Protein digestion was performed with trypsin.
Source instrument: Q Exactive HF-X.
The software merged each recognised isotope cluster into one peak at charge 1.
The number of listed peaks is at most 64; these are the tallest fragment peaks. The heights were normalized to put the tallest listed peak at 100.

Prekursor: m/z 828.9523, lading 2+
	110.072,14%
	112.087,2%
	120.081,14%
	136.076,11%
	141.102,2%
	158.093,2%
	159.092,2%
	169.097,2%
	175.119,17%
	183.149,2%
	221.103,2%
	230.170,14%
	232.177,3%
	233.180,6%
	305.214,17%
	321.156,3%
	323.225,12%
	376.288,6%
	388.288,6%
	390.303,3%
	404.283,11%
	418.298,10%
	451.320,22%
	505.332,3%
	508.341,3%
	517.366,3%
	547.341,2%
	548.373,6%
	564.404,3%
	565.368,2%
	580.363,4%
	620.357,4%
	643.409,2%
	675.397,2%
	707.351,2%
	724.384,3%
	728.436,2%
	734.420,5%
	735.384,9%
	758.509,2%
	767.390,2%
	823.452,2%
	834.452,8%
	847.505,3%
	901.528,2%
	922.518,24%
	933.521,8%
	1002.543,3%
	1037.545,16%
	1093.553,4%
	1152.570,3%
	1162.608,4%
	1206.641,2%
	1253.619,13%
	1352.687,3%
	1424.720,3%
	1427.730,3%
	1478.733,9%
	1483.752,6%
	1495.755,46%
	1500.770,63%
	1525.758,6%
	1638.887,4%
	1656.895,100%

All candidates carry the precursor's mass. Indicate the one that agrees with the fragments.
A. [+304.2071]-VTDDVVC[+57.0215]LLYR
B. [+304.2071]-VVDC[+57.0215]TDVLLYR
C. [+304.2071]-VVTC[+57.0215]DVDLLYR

Answer A: [+304.2071]-VTDDVVC[+57.0215]LLYR.

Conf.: confident, 99%
Labelled peaks: {"imm. R-17": 112.087, "imm. Y": 136.076, "y_1-17": 158.093, "y_1": 175.119, "whole tag": 305.214, "y_2-17": 321.156, "a_1": 376.288, "b_1": 404.283, "b_2": 505.332, "b_3": 620.357, "y_5-17": 707.351, "y_5": 724.384, "b_4": 735.384, "y_6": 823.452, "b_5": 834.452, "y_7": 922.518, "b_6": 933.521, "y_8": 1037.545, "b_7": 1093.553, "y_9": 1152.570, "b_8": 1206.641, "y_10": 1253.619, "parent": 1656.895}